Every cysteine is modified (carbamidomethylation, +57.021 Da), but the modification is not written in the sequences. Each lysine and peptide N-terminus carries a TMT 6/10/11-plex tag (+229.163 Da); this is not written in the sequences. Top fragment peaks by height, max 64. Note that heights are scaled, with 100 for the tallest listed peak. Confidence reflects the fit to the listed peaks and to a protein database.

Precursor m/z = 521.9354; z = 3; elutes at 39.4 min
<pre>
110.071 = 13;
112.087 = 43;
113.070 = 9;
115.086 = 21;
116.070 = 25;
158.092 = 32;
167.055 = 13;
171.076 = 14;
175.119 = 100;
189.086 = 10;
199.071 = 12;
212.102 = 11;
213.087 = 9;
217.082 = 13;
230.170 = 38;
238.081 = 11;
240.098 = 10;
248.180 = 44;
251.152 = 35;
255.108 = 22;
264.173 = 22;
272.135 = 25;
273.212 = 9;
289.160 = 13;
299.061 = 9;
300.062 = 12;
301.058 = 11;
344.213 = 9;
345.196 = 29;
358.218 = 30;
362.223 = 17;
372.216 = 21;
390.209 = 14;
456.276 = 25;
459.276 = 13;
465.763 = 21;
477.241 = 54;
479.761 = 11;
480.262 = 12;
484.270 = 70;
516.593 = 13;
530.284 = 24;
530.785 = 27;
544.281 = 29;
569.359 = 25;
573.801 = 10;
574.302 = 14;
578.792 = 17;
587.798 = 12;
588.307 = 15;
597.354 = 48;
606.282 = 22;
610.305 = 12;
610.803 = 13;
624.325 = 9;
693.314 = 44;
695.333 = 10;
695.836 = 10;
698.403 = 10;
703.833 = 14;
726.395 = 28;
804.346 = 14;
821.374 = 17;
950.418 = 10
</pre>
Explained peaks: y1 +R (175.12), y2 +N (289.16), y3 +T (390.21), y4 +S (477.24), y5 +E (606.28), y6 +S (693.31), y7 +Q (821.37), y8 +E (950.42), y10^2+ +RL (610.31), b1 +D (345.20), b2^2+ +R (251.15), b4^2+ +LE (372.22), b6^2+ +QS (479.76), b7^2+ +E (544.28), b8^2+ +S (587.80), y1-17 (158.09), y2-17 (272.14), y7-17 (804.35), b2-17 (484.27), b3-17 (597.35), b4-17 (726.40), b8-18^2+ (578.79), ST-18 internal (171.08), ST internal (189.09), SE-18 internal (199.07), SE internal (217.08), Imm-R-17 (112.09), intact tag (230.17), b6^2+ 13C (480.26), y10^2+ 13C (610.80)
First choice: DRLEQSESTNR
P(correct): 99%
Runners-up: n/a
Modifications: only the fixed ones; Chemical formula: C59[13C]4H107N20[15N]O25; Backbone bonds with an ion: 10 of 10; Measured neutral mass: 1562.784 Da; Order not fixed by the main ion series: none

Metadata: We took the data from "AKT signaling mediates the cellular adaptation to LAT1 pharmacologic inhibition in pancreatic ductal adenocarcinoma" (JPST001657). The specimen is from Homo sapiens. Conditions of this sample: strain: MIA PaCa-2; material: cells. Peptides were produced with trypsin as the protease. Mass spectrometer: Q Exactive.